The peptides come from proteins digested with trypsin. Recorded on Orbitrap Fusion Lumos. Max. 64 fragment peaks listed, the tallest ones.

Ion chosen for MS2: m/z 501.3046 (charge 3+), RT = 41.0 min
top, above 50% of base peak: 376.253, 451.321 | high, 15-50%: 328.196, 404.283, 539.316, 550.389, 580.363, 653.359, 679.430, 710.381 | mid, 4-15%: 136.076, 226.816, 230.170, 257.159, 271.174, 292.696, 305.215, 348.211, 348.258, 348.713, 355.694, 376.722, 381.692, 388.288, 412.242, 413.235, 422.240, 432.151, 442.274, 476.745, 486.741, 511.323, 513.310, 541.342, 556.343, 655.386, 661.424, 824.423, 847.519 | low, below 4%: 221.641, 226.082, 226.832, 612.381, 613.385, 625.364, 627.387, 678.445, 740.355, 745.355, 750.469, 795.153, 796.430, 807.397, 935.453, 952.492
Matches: {"(+304.21)-VHNPAVEK(+304.21)": "near certain, 99%"}
Mods: a TMTpro tag on the N-terminus and a TMTpro tag on K8 | Elemental formula: C55[13C]14H114N14[15N]4O18 | Calculated mass: 1500.8910 Da | Share of listed intensity explained: 46% | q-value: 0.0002 | Precursor neutral mass: 1500.892 Da | Residues whose order the peaks leave open: none
Annotated peaks: 271.174 -> b2^2; 305.215 -> tag ion; 328.196 -> b3^2; 376.722 -> b4^2; 404.283 -> b1; 412.242 -> b5^2; 451.321 -> y1; 541.342 -> b2; 580.363 -> y2; 627.387 -> a3; 655.386 -> b3; 661.424 -> y3-18; 679.430 -> y3; 750.469 -> y4; 847.519 -> y5
Likely also present: (+304.21)-AYNGNQVK(+304.21), charge 3, m/z 501.29; its peaks: 539.316 -> b2; 550.389 -> y2; 653.359 -> b3; 678.445 -> y3; 710.381 -> b4; 824.423 -> b5